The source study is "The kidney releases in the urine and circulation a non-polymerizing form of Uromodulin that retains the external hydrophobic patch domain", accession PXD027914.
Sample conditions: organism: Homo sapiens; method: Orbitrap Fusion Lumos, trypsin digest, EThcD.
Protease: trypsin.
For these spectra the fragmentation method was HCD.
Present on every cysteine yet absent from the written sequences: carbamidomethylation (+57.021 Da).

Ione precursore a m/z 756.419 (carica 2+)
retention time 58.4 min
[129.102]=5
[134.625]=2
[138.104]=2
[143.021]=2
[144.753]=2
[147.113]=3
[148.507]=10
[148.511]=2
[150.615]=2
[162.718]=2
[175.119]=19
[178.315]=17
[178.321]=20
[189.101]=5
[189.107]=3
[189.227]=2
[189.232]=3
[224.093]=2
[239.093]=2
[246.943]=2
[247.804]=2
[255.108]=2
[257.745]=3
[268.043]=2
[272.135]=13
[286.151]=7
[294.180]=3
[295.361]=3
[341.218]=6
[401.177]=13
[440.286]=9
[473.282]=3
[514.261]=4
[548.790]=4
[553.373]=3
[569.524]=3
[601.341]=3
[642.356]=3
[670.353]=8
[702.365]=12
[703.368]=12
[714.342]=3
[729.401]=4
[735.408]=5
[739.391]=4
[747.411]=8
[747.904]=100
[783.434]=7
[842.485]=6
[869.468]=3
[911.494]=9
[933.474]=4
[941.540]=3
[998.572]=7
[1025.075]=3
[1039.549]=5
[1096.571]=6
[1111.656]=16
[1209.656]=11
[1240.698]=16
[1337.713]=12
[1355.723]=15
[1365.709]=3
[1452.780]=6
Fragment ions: 175.119: y1, 255.108: b2-NH3, 272.135: b2, 286.151: y2-NH3, 341.218: VLQ internal, 401.177: b3, 473.282: y4, 514.261: b4, 548.790: b10++, 601.341: y5, 642.356: a6, 670.353: b6, 729.401: y6, 747.411: p-H2O++, 747.904: p-NH3++, 783.434: b7, 842.485: y7, 911.494: b8, 998.572: y9, 1039.549: b9, 1096.571: b10, 1111.656: y10, 1209.656: b11, 1240.698: y11, 1337.713: b12, 1355.723: y12
Peptide candidates: {"RDELGVLQQGIQR": "confident"}
Mods: none; Bonds covered: 11 of 12; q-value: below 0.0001; Precursor neutral mass: 1510.823 Da; Order taken from the database: G5-V6